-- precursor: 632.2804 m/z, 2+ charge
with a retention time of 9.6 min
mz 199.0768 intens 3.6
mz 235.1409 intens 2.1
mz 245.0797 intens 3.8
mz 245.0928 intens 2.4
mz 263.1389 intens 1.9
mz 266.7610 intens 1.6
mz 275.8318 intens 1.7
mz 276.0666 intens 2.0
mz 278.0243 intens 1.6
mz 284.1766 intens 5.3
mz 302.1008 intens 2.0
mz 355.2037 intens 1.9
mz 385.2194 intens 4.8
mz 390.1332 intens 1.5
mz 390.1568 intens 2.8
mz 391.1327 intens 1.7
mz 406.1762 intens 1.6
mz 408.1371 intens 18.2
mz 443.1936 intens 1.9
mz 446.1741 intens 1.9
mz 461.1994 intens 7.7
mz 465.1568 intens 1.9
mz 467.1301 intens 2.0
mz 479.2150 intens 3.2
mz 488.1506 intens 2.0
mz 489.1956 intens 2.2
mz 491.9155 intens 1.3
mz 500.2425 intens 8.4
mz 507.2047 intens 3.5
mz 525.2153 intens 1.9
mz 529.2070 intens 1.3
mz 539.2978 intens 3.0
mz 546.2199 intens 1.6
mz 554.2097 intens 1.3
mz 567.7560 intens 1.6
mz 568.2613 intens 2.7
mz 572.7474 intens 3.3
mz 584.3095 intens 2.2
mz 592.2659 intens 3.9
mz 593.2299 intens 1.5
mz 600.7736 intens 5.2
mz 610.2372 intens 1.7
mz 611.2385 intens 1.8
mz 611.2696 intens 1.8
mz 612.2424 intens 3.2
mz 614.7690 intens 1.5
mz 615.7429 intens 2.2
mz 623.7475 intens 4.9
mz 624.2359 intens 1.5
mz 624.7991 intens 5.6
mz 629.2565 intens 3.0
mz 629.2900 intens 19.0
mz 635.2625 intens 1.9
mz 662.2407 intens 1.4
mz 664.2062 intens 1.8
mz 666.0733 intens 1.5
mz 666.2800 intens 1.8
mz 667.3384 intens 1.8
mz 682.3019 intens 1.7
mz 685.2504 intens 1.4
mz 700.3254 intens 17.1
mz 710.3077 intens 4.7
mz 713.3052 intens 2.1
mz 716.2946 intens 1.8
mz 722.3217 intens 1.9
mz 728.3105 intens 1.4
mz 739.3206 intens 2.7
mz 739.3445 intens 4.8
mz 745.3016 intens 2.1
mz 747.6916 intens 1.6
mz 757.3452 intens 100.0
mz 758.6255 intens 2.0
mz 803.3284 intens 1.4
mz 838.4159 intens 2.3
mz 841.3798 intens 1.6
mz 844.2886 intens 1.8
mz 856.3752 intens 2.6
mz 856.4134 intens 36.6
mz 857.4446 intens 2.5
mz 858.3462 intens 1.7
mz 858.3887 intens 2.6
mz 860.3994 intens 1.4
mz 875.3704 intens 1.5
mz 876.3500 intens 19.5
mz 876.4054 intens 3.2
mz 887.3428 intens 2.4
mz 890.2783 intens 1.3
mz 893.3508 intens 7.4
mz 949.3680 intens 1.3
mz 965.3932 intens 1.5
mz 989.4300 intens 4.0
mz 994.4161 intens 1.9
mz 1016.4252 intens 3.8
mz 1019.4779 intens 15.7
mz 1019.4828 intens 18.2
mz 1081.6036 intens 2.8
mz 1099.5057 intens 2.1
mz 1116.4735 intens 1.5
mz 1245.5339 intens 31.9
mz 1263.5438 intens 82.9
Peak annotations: 245.0797 b_2, 263.1389 internal YV, 284.1766 y_2, 385.2194 y_3, 390.1332 b_3-H2O, 408.1371 b_3, 479.2150 a_4, 489.1956 b_4-H2O, 500.2425 y_4, 507.2047 b_4, 546.2199 b_5-H2O, 567.7560 y_10^2, 611.2696 y_5-H2O, 629.2900 y_5, 635.2625 b_6, 682.3019 y_6-H2O, 700.3254 y_6, 739.3445 y_7-H2O, 757.3452 y_7, 838.4159 y_8-H2O, 856.4134 y_8, 1019.4779 y_9, 1116.4735 y_10-H2O, 1263.5438 precursor
Likeliest peptide: EDYVGAEDTHK
Reliability: confident
Modified residues: none | Formula: C53H78N14O22 | Matched intensity: 58% | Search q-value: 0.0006 | Protein: Endonuclease domain-containing 1 protein (GSONMT00056257001, A0A060YJY4) | Precursor neutral mass: 1262.546 Da

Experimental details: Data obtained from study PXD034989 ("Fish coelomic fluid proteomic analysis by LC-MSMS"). The sample: organism: Oncorhynchus mykiss. Enzyme used for proteolysis: trypsin. Source instrument: timsTOF Pro.